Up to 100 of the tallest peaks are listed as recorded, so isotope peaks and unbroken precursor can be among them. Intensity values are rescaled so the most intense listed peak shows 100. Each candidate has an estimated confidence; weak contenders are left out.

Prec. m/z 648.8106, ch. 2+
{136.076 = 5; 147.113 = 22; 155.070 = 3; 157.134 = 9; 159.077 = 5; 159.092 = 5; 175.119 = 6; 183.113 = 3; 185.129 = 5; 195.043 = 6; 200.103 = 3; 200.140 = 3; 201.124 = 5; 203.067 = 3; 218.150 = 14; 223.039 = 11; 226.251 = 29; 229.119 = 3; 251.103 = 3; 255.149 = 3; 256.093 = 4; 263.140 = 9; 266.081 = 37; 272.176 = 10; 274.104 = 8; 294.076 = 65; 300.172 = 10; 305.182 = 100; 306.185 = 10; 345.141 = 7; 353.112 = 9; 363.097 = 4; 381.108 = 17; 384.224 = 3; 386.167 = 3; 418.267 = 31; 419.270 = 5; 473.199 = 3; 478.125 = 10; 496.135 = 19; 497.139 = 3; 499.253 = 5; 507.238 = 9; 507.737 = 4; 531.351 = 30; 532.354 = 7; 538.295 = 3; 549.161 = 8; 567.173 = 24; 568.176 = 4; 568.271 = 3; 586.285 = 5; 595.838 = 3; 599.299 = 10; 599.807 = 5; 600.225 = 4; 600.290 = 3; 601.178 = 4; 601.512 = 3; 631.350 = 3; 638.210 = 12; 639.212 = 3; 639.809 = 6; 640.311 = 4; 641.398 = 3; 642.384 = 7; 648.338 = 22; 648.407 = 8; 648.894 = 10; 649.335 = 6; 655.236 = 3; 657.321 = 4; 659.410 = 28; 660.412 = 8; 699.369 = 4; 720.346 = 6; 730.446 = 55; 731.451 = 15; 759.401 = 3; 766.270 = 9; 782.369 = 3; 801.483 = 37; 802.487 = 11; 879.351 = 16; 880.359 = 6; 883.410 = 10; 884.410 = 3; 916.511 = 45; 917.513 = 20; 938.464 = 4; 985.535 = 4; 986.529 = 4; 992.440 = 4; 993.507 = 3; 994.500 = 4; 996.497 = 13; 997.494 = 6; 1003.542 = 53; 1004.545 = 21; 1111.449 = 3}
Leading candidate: C[Trioxidation]AASDAAQLISAK
Assignment confidence: 85%
Lower-ranked matches: another sequence or form - 15%
Chemical formula: C51H89N15O22S | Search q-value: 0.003
Assignments:
y(1)	147.113
int AS	159.077
a(2)	195.043
int AQ	200.103
y(2)-H2O	200.140
y(2)-NH3	201.124
int SD	203.067
y(2)	218.150
b(2)	223.039
int ASD-H2O	256.093
a(3)	266.081
int ASD	274.104
b(3)	294.076
y(3)	305.182
y(3) M+1	306.185
int AASD	345.141
a(4)	353.112
b(4)-H2O	363.097
b(4)	381.108
int AAQL	384.224
int DAAQ	386.167
y(4)	418.267
y(4) M+1	419.270
b(5)-H2O	478.125
b(5)	496.135
b(5) M+1	497.139
y(5)	531.351
y(5) M+1	532.354
b(6)-H2O	549.161
b(6)	567.173
b(6) M+1	568.176
b(7)	638.210
b(7) M+1	639.212
p-H2O²⁺	639.809
p-H2O²⁺ M+1	640.311
y(6)-H2O	641.398
y(6)-NH3	642.384
y(6)	659.410
y(6) M+1	660.412
y(7)	730.446
y(7) M+1	731.451
b(8)	766.270
y(8)	801.483
y(8) M+1	802.487
b(9)	879.351
b(9) M+1	880.359
y(9)	916.511
y(9) M+1	917.513
y(10)-H2O	985.535
b(10)	992.440
y(10)	1003.542
y(10) M+1	1004.545

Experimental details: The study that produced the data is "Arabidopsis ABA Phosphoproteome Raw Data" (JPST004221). The sample was sourced from Arabidopsis thaliana. Proteolytic enzyme: trypsin. Spectra from Q Exactive, fragmentation method HCD.